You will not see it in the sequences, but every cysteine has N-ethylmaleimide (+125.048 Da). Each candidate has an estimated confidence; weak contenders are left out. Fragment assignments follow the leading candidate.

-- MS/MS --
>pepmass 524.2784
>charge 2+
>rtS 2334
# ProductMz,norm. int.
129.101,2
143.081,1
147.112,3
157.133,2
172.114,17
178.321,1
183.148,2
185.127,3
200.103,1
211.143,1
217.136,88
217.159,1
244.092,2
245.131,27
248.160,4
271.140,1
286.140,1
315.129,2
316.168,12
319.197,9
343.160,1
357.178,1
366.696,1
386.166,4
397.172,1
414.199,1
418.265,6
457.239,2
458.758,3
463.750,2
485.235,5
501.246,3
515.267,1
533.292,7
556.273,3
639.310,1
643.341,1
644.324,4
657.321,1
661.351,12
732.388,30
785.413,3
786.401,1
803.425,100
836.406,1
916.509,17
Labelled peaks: y1-H2O at 129.101, internal AA at 143.081, y1 at 147.112, internal LA-CO at 157.133, internal LA at 185.127, internal AQ at 200.103, a2 at 217.136, internal QD at 244.092, b2 at 245.131, y2 at 248.160, internal AAQ at 271.140, internal DVA at 286.140, internal AQD at 315.129, b3 at 316.168, y3 at 319.197, internal QDV at 343.160, y7++ at 366.696, internal AAQD at 386.166, internal AQDV at 414.199, y4 at 418.265, y9++ at 458.758, b5 at 515.267, y5 at 533.292, y6-H2O at 643.341, y6-NH3 at 644.324, y6 at 661.351, y7 at 732.388, y8-H2O at 785.413, y8-NH3 at 786.401, y8 at 803.425, y9 at 916.509
Top candidate: MLAAQDVATK
Est. probability: 99%
Precursor error: -0.7 ppm
Share of listed intensity explained: 89%
Backbone bonds with an ion: 9 of 9
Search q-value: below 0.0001
Measured neutral mass: 1046.542 Da
Termini: one end was not made by the enzyme
Order not fixed by the main ion series: none

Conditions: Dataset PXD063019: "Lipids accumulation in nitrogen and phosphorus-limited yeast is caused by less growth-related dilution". The study covers Yarrowia lipolytica and Rhodotorula toruloides. Recorded for this sample: strain: IFO0880; material: cells; method: label-free data-dependent acquisition, Orbitrap Fusion Lumos. Protein cleavage by trypsin. Acquired with HCD fragmentation.